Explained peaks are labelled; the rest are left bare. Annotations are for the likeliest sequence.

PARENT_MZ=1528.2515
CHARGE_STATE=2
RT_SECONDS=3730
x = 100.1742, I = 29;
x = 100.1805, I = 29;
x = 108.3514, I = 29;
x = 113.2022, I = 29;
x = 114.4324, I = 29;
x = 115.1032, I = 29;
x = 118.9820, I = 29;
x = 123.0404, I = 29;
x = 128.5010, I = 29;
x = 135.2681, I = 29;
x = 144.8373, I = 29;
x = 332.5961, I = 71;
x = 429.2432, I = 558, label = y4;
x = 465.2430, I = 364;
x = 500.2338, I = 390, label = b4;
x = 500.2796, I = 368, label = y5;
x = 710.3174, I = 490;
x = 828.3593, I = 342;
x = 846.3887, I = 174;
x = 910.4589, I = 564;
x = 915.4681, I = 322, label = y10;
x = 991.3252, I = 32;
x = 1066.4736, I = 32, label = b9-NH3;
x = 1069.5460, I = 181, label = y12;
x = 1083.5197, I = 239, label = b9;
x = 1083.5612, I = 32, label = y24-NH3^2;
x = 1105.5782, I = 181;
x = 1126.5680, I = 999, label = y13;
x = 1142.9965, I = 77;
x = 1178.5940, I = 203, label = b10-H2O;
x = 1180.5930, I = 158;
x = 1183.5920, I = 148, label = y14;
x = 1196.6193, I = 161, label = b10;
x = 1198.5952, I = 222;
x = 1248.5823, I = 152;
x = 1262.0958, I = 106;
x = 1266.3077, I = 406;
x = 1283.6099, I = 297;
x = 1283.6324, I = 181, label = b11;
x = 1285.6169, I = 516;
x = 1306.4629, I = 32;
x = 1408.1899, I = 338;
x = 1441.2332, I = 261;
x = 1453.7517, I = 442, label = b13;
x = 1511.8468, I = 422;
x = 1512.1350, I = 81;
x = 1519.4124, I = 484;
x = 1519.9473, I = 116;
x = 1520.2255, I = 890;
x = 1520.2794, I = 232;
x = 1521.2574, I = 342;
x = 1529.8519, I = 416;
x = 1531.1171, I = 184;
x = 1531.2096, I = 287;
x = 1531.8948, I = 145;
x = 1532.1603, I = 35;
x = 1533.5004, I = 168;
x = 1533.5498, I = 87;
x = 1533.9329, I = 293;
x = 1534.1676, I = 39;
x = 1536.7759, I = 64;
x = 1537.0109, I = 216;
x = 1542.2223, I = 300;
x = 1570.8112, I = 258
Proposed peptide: ELEQVC(+57.02)NPIISGLYQGAGGPGPGGFGAQGPK (prob. 90%)
Molecular formula: C134H207N37O43S
Monoisotopic mass: 3054.4869 Da
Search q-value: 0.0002
Protein match: Heat shock 70 kDa protein 1A (HSPA1A, P0DMV8)
Protein's organism: Homo sapiens
Measured neutral mass: 3054.488 Da

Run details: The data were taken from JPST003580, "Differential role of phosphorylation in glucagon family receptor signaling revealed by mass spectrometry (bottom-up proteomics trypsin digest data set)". organism=Homo sapiens. Sample details: strain: FreeStyle 293-F; material: cells; treatment: glucagon (1-29); dose: 1 µM; time: 10 min. Proteins were digested with trypsin.